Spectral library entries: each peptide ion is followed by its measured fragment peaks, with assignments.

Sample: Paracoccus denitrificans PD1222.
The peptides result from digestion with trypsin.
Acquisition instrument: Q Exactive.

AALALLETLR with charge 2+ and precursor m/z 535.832
84.045[1] (imm E-H2O),
86.097[100] (imm L/I),
102.056[3] (imm E),
110.072[6],
115.087[15] (a(2)),
120.081[15],
129.103[3],
130.065[1],
136.076[4],
143.082[18] (b(2)),
145.098[3],
149.045[4],
157.134[13] (internal-AL-CO),
158.093[1] (y(1)-NH3),
159.092[2],
167.056[10],
169.097[1],
173.093[8],
175.119[12] (y(1)),
185.129[14] (internal-AL),
187.108[4],
199.181[3] (internal-LL-CO),
201.123[2],
211.145[9],
214.119[1],
215.103[4],
215.139[2] (internal-TL),
216.106[4],
223.064[2],
227.176[1] (internal-LL),
239.095[4],
253.192[1],
256.166[43] (b(3)),
263.102[1],
264.107[2],
271.177[2] (y(2)-NH3),
281.051[3],
282.181[1],
284.160[1],
288.203[3] (y(2)),
298.140[10],
298.213[3] (internal-LAL),
299.062[38],
299.209[6] (a(4)),
316.150[3],
317.154[5],
327.203[17] (b(4)),
335.142[1],
344.975[4],
359.029[5],
369.178[3],
369.249[4] (internal-ALAL),
370.180[9],
389.251[10] (y(3)),
395.264[2],
412.294[3],
415.036[13],
436.191[2],
503.104[2],
518.293[20] (y(4)),
631.379[36] (y(5)),
744.461[40] (y(6)),
815.498[37] (y(7)),
928.581[9] (y(8))
Conf.: confident, 99%